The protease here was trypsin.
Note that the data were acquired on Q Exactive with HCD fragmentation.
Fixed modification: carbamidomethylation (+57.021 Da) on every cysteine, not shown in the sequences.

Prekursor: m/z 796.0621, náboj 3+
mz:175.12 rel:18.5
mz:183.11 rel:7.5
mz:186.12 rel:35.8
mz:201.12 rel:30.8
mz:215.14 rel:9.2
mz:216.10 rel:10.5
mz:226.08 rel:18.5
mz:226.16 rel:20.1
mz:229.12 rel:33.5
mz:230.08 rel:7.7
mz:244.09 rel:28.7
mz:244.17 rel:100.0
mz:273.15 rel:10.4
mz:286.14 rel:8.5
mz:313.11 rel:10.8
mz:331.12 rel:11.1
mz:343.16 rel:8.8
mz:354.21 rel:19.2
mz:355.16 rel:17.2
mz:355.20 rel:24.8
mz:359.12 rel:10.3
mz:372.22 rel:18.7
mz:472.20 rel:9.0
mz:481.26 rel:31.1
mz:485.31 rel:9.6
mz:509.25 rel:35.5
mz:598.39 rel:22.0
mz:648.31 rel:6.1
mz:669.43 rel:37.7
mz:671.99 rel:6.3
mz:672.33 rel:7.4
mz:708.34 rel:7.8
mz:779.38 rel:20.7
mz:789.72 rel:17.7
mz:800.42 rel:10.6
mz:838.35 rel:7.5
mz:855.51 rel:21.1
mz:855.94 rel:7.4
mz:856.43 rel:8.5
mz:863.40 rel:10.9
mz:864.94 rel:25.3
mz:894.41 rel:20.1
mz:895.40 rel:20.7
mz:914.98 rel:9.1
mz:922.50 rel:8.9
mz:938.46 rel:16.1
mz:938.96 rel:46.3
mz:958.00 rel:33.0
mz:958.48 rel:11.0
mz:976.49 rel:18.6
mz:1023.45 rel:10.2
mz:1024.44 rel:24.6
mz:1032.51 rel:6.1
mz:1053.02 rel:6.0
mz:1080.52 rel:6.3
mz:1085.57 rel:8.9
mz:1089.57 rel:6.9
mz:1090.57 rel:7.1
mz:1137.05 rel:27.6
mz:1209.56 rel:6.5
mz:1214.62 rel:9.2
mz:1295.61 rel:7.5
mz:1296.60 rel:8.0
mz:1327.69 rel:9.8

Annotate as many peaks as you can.
y2 at 244.17, y3 at 372.22, y4 at 485.31, y5 at 598.39, y6 at 669.43, y7 at 855.51, y9 at 1085.57, y10 at 1214.62, y11 at 1327.69, y14^2 at 800.42, y15^2 at 864.94, y17^2 at 958.00, y20^2 at 1137.05, b2 at 229.12, b3 at 343.16, b4 at 472.20, y2-H2O at 226.16, y3-H2O at 354.21, y3-NH3 at 355.20, y15-H2O^2 at 855.94, y15-NH3^2 at 856.43, a2 at 201.12, int(GK) at 186.12, int(NE-CO) at 216.10, int(NE-H2O) at 226.08, int(DN) at 230.08, int(NE) at 244.09, int(SGK) at 273.15, int(NES-H2O) at 313.11, int(NES) at 331.12, int(DNE) at 359.12

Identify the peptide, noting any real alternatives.
#1 IDNESVESGKLEDDWALLQPK (confident, 99%)